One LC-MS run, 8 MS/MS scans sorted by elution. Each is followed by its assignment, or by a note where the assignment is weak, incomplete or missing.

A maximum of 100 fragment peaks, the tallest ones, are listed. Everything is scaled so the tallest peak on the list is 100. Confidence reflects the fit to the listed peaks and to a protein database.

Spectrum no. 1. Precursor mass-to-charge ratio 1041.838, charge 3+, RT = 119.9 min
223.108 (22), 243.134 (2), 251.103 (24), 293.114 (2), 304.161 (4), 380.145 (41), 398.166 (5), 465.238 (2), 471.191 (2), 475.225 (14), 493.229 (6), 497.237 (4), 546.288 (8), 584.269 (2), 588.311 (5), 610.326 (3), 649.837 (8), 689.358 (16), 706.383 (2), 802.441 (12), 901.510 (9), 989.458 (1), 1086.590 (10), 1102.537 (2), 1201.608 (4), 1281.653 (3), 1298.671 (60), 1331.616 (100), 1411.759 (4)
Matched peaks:
304.161,y2 +ER
475.225,y4 +GN
588.311,y5 +I
689.358,y6 +T
802.441,y7 +I
901.510,y8 +V
1086.590,y10 +GQ
1201.608,y11 +D
1298.671,y12 +P
649.837,y12++
1411.759,y13 +L
706.383,y13++
1281.653,y12-NH3
223.108,int(SY-CO)
243.134,int(LE)
251.103,int(SY)
293.114,int(YE)
380.145,int(SYE)
398.166,int(PDGQ)
493.229,int(SYEL)
497.237,int(PDGQV)
Call: EMVTAAASSSLERSYELPDGQVITIGNER
Confidence: highly likely
Modified residues: none; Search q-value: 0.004; Precursor neutral mass: 3122.492 Da

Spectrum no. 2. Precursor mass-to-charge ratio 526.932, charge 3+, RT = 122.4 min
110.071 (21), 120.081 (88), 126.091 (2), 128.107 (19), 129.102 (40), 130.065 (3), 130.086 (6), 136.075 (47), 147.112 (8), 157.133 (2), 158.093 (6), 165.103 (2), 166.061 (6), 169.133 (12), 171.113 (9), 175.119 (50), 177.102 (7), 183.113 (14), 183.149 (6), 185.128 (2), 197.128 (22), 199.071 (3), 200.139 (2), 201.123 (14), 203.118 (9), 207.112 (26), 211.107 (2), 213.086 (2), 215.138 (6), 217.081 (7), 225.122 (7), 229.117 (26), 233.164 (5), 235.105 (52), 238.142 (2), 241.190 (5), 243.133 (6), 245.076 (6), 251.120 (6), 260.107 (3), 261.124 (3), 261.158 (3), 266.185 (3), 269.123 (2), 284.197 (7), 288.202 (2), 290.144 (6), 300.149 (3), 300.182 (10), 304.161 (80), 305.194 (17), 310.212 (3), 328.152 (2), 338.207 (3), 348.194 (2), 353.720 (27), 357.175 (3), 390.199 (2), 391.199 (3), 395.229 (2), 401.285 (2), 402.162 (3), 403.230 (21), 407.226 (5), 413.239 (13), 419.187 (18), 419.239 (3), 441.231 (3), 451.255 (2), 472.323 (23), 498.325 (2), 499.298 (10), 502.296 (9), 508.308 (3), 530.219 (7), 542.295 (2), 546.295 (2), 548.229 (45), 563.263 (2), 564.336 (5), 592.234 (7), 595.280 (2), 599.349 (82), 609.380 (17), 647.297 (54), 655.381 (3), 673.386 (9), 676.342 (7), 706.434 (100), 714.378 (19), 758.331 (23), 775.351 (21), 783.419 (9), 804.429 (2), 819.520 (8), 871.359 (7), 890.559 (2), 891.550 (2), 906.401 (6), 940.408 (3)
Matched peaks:
175.119,y1 +R
304.161,y2 +E
419.187,y3 +D
548.229,y4 +E
647.297,y5 +V
775.351,y6 +Q
906.401,y7 +M
284.197,b2 +[Acetyl]-LK
413.239,b3 +E
673.386,b5 +IF
804.429,b6 +M
158.093,y1-NH3
402.162,y3-NH3
530.219,y4-H2O
758.331,y6-NH3
266.185,b2-H2O
395.229,b3-H2O
508.308,b4-H2O
655.381,b5-H2O
128.107,a1
357.175,int(QVE)
390.199,int(EIF)
120.081,imm F
Call: [Acetyl]-LKEIFMQVEDER
Confidence: highly likely
Also possible: LK[Acetyl]EIFMQVEDER - less likely
Too few site-determining ions to place the modification firmly.
Modified residues: acetylation on the N-terminus; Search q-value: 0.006; Precursor neutral mass: 1577.774 Da

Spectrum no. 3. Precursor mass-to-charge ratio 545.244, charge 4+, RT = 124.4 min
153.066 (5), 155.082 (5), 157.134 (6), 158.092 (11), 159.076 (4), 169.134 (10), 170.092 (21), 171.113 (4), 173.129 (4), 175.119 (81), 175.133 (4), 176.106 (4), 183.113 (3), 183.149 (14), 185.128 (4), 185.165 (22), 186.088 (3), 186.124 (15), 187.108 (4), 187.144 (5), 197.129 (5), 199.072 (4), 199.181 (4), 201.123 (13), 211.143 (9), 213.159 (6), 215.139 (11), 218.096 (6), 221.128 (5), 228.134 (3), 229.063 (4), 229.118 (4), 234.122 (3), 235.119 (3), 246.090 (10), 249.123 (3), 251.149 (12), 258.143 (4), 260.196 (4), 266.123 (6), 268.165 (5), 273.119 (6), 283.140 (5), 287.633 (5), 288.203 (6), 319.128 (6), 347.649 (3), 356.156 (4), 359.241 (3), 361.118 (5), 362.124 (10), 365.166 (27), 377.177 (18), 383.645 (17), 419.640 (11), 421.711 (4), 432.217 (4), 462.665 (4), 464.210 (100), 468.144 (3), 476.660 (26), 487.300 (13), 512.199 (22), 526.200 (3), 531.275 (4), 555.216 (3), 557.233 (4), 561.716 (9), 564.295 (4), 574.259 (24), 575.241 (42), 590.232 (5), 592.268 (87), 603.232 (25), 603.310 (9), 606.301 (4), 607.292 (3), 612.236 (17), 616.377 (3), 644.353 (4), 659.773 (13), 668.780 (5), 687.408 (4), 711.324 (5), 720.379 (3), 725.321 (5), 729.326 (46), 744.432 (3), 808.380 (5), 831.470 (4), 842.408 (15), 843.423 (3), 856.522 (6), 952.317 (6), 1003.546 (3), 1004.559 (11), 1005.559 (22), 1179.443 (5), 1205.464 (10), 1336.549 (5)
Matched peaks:
175.119,y1 +R
377.177,y3 +SD
464.210,y4 +S
592.268,y5 +Q
729.326,y6 +H
365.166,y6++
842.408,y7 +L
421.711,y7++
564.295,y10++ +ATL
246.090,b2 +NM
952.317,b8
1336.549,b12
158.092,y1-NH3
273.119,y2-NH3
574.259,y5-H2O
575.241,y5-NH3
287.633,y5-H2O++
229.063,b2-NH3
1205.464,b11-H2O
218.096,a2
171.113,int(VA)
183.149,int(PL-CO)
187.144,int(TL-CO)
197.129,int(TL-H2O)
211.143,int(PL)
215.139,int(TL)
228.134,int(LN)
251.149,int(LH)
266.123,int(HQ)
Call: NMDPLNDNVATLLHQSSDR + a calcium ion in place of two protons (+37.947 Da) (site open)
Confidence: highly likely
Precursor neutral mass: 2176.947 Da

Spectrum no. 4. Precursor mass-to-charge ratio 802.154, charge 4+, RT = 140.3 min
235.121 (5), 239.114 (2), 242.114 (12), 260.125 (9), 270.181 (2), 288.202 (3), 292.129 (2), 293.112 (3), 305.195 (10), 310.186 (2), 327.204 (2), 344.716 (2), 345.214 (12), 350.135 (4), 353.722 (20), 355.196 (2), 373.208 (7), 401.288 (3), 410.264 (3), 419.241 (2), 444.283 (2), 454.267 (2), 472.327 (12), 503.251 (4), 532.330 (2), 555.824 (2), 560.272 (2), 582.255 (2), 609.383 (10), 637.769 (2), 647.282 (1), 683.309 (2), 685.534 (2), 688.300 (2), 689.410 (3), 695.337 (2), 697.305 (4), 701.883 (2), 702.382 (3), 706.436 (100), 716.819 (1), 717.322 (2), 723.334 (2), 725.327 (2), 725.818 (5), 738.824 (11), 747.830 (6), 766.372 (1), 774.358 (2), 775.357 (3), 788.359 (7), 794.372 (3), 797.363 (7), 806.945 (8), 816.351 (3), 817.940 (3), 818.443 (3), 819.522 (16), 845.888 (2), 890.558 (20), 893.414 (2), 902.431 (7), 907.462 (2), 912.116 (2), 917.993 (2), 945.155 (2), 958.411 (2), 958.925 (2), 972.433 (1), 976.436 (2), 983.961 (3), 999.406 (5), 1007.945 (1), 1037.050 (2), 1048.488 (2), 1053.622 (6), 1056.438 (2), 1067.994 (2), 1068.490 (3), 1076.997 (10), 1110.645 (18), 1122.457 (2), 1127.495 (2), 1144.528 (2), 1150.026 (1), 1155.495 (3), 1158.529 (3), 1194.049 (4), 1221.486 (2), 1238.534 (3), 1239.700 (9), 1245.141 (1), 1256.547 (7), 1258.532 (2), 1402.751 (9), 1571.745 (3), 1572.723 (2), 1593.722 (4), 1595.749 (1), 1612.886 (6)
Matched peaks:
288.202,y2 +LR
401.288,y3 +I
472.327,y4 +A
609.383,y5 +H
305.195,y5++
706.436,y6 +P
353.722,y6++
819.522,y7 +L
410.264,y7++
890.558,y8 +A
1053.622,y9 +Y
1110.645,y10 +G
555.824,y10++
1402.751,y12 +YE
701.883,y12++
1612.886,y14 +PI
806.945,y14++
260.125,b3 +TTG
373.208,b4 +I
999.406,b10
1056.438,b11 +G
1155.495,b12 +V
1256.547,b13 +T
697.305,b14++ +H
747.830,b15++ +T
1593.722,b16 +V
797.363,b16++
845.888,b17++ +P
902.431,b18++ +I
983.961,b19++ +Y
1048.488,b20++ +E
1076.997,b21++ +G
1158.529,b22++ +Y
1194.049,b23++ +A
689.410,y6-NH3
242.114,b3-H2O
355.196,b4-H2O
454.267,b5-H2O
1238.534,b13-H2O
688.300,b14-H2O++
738.824,b15-H2O++
788.359,b16-H2O++
1067.994,b21-H2O++
345.214,a4
1127.495,a12
235.121,int(PH)
239.114,int(TH)
270.181,int(GIV)
292.129,int(GYA)
293.112,int(YE)
350.135,int(YEG)
419.241,int(ALPH)
503.251,int(PIYE)
560.272,int(PIYEG)
723.334,int(PIYEGY)
702.382,y12++ isotope
1068.490,b21-H2O++ isotope
Call: TTGIVMDSGDGVTHTVPIYEGYALPHAILR, carrying a sodium ion in place of a proton (+21.982 Da) at an undetermined site
Confidence: highly likely
Precursor neutral mass: 3204.587 Da

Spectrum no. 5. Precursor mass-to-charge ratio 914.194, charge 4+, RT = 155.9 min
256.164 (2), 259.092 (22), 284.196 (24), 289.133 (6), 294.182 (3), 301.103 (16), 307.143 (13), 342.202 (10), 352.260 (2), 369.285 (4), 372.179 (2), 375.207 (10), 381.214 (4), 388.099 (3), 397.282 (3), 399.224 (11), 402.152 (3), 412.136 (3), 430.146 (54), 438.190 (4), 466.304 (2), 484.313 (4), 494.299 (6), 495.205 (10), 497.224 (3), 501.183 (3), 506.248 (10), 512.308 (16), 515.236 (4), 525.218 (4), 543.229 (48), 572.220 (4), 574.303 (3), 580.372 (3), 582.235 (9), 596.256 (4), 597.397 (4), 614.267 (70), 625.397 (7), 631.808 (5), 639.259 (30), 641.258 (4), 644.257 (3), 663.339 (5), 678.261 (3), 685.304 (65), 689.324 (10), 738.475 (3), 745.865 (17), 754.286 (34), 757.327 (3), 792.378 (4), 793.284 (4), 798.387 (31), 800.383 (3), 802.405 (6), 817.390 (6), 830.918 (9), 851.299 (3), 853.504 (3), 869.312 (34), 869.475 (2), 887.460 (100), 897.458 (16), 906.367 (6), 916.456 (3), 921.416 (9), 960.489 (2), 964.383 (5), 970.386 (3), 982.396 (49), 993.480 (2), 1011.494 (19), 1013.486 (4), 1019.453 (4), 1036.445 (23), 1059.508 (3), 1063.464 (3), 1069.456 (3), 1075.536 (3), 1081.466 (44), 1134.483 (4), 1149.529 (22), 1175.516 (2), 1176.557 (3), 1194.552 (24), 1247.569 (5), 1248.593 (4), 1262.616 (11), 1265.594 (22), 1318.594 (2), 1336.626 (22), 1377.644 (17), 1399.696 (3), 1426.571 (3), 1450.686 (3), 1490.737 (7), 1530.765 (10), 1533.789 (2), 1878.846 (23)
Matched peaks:
289.133,y5++
921.416,y8 +AC[Carbamidomethyl]I
1036.445,y9 +D
1149.529,y10 +I
1262.616,y11 +L
631.808,y11++
1530.765,y27++
1011.494,b9
506.248,b9++
993.480,b9-H2O
Call: SYFPPKGYAFLLFQEESSVQALIDAC[Carbamidomethyl]IEEDGK as its M+2 isotope
Confidence: less likely
Also possible: SYFPPKGYAFLLFQEESSVQALIDAC[Carbamidomethyl]LEEDGK as its M+2 isotope - less likely
These differ only by I and L, which have the same mass.
Precursor neutral mass: 3652.747 Da (M+2 peak)

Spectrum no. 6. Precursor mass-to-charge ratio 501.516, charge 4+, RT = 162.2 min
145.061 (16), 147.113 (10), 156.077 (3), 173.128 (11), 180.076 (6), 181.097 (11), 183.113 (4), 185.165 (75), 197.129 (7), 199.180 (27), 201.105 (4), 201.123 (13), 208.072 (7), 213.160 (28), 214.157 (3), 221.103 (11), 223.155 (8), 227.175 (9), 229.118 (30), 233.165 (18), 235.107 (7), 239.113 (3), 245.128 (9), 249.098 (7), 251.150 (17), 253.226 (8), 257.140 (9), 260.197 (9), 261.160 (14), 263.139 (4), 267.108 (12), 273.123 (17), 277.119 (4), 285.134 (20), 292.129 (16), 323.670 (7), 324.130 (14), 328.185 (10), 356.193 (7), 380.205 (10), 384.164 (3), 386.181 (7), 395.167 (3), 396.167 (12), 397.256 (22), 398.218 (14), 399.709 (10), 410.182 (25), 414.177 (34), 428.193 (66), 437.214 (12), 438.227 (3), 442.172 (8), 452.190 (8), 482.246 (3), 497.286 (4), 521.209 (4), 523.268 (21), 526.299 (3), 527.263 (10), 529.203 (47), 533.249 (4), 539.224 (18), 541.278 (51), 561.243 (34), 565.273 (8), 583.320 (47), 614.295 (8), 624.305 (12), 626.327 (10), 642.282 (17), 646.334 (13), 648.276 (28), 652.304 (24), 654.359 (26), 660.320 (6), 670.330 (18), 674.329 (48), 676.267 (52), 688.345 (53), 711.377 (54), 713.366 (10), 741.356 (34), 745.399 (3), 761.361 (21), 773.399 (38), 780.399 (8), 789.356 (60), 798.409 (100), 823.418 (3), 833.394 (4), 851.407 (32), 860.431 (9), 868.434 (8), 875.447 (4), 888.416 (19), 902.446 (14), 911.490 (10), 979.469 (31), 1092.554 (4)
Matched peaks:
147.113,y1 +K
260.197,y2 +L
397.256,y3 +H
526.299,y4 +E
583.320,y5 +G
654.359,y6 +A
711.377,y7 +G
356.193,y7++
798.409,y8 +S
399.709,y8++
911.490,y9 +L
428.193,b3 +[Acetyl]-TFH
541.278,b4 +I
688.345,b5 +F
851.407,b6 +Y
979.469,b7 +Q
1092.554,b8 +L
780.399,y8-H2O
273.123,b2-H2O
410.182,b3-H2O
523.268,b4-H2O
670.330,b5-H2O
833.394,b6-H2O
263.139,a2
823.418,a6
324.130,int(GEH)
395.167,int(AGEH)
398.218,int(FHI)
437.214,int(GEHL)
Call: [Acetyl]-TFHIFYQLLSGAGEHLK
Confidence: highly likely
Modified residues: acetylation on the N-terminus; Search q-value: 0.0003; Precursor neutral mass: 2002.035 Da

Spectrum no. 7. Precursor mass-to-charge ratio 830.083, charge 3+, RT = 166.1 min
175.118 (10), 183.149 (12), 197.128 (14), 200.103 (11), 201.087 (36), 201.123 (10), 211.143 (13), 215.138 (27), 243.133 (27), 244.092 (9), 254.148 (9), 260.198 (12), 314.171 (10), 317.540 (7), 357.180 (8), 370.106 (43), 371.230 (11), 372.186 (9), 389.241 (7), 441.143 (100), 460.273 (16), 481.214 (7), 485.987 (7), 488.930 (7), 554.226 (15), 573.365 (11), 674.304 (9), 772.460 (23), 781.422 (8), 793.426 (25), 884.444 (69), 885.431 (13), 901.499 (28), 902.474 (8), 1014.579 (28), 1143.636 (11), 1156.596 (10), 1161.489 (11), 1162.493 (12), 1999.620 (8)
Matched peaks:
260.198,y2 +LK
389.241,y3 +E
460.273,y4 +A
573.365,y5 +I
772.460,y7 +AQ
901.499,y8 +Q[Deamidated]
1014.579,y9 +L
1143.636,y10 +E
243.133,b2 +LE
1161.489,b11
371.230,y3-H2O
215.138,a2
314.171,int(IAE)
357.180,int(DQI)
1162.493,b11 isotope
Call: LEGDSTDLSDQIAELQ[Deamidated]AQIAELK
Confidence: highly likely
Modified residues: deamidation on Q16; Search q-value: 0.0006; Precursor neutral mass: 2487.227 Da

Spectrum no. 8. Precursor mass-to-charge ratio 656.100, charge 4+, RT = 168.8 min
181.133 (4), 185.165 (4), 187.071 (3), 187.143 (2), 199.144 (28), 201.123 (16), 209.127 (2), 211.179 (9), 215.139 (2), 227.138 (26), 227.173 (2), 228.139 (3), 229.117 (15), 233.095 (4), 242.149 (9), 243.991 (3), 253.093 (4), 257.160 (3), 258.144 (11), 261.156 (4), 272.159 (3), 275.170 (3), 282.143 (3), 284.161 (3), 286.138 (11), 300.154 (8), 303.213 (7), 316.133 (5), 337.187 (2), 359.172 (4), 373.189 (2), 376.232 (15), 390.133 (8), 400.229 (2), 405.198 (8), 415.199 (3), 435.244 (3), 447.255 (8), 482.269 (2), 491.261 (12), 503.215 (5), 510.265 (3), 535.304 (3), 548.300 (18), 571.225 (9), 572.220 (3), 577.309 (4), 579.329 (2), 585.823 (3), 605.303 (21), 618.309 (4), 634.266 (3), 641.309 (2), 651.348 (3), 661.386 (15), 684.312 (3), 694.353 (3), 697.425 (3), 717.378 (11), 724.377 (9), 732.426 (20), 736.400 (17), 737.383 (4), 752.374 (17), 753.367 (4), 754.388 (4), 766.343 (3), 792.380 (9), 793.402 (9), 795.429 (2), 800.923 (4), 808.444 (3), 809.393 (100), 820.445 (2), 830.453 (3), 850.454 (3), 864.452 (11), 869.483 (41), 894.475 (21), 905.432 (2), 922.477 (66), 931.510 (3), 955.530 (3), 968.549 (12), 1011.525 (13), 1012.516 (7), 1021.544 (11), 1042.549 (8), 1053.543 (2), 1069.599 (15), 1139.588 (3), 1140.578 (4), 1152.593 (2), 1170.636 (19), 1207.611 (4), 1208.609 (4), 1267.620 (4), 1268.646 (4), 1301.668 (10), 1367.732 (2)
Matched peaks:
275.170,y2 +QK
447.255,y4 +AT
548.300,y5 +T
661.386,y6 +I
732.426,y7 +A
869.483,y8 +H
435.244,y8++
968.549,y9 +V
1069.599,y10 +T
535.304,y10++
1170.636,y11 +T
585.823,y11++
1301.668,y12 +M
651.348,y12++
736.400,y14++ +GL
800.923,y15++ +E
850.454,y16++ +V
376.232,b3 +[Delta:H(2)C(2)]-VIH
491.261,b4 +D
605.303,b5 +N
752.374,b6 +F
809.393,b7 +G
405.198,b7++
922.477,b8 +I
1021.544,b9 +V
1207.611,b11 +EG
257.160,y2-H2O
258.144,y2-NH3
577.309,y11-NH3++
211.179,a2
724.377,a6
894.475,a8
187.071,int(EG)
187.143,int(IT-CO)
201.123,int(TV)
215.139,int(IT)
229.117,int(VE)
233.095,int(MT)
253.093,int(HD)
282.143,int(EGL-H2O)
286.138,int(VEG)
300.154,int(EGL)
1208.609,b11 isotope
Call: [Delta:H(2)C(2)]-VIHDNFGIVEGLMTTVHAITATQK
Confidence: highly likely
Modified residues: an acetaldehyde adduct on the N-terminus; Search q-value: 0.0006; Precursor neutral mass: 2620.371 Da

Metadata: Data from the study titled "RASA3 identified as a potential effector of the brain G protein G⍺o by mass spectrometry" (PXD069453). Sampled organism(s): Mus musculus. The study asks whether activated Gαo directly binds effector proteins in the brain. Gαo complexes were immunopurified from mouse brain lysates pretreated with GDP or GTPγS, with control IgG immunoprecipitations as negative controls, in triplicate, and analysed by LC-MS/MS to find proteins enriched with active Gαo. Sample conditions: material: whole brain lysate immunoprecipitate; treatment: anti-Gαo IP, GTPγS; dose: 100 µM nucleotide; extract: gel plug in-gel tryptic digest. The peptides result from digestion with trypsin. Fragmentation was carried out by HCD, with Q Exactive Plus as the instrument.